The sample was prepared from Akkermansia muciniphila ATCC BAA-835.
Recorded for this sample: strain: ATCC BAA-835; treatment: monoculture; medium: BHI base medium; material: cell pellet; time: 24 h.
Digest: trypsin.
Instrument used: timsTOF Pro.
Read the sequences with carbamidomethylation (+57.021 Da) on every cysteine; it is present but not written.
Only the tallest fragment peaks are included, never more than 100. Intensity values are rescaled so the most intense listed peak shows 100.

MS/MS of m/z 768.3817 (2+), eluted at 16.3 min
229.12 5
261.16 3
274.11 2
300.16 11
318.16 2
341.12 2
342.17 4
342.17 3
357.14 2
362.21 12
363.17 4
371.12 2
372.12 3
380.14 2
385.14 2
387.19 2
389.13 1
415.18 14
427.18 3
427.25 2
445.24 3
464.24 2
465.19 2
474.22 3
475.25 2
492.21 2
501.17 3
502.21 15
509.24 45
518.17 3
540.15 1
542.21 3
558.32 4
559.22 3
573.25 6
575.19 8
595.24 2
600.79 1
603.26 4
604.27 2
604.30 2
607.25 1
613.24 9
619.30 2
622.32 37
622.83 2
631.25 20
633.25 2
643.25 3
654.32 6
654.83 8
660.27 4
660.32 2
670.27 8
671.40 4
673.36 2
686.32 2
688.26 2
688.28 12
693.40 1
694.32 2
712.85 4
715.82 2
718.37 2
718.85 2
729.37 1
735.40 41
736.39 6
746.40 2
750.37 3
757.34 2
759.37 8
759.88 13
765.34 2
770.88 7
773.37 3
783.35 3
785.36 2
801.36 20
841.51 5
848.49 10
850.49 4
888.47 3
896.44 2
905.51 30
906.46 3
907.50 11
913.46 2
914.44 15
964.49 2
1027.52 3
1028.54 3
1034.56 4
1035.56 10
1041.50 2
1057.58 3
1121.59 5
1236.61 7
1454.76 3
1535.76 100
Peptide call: LDADSEGLLIM(ox)TNK, probability 99%
PTMs: oxidation on M11 | Molecular formula: C64H110N16O25S | Calculated monoisotopic mass: 1534.7549 Da | Matched intensity: 75% | Bond coverage: 11 of 13 | Protein match: Pseudouridine synthase (Amuc_0242, B2UMD6) | Species: Akkermansia muciniphila | Measured neutral mass: 1534.749 Da | Stretches of unproven order: L1-D2, N13-K14
Annotated peaks: 229.12 (b_2+); 261.16 (y_2+); 300.16 (b_3+); 362.21 (y_3+); 389.13 (int DADS); 415.18 (b_4+); 445.24 (y_4-CH4SO+); 474.22 (a_5+); 492.21 (y_4-NH3+); 502.21 (b_5+); 509.24 (y_4+); 558.32 (y_5-CH4SO+); 604.30 (y_5-H2O+); 613.24 (b_6-H2O+); 622.32 (y_5+); 631.25 (b_6+); 654.32 (y_12++); 654.83 (y_12++ isotope); 670.27 (b_7-H2O+); 671.40 (y_6-CH4SO+); 688.28 (b_7+); 718.37 (y_6-NH3+); 735.40 (y_6+); 736.39 (parent-CH4SO++); 759.37 (parent-H2O++); 759.88 (parent-NH3++); 773.37 (a_8+); 783.35 (b_8-H2O+); 801.36 (b_8+); 841.51 (y_8-CH4SO+); 848.49 (y_7+); 888.47 (y_8-NH3+); 896.44 (b_9-H2O+); 905.51 (y_8+); 914.44 (b_9+); 1027.52 (b_10+); 1034.56 (y_9+); 1057.58 (y_10-CH4SO+); 1121.59 (y_10+); 1236.61 (y_11+); 1535.76 (parent+)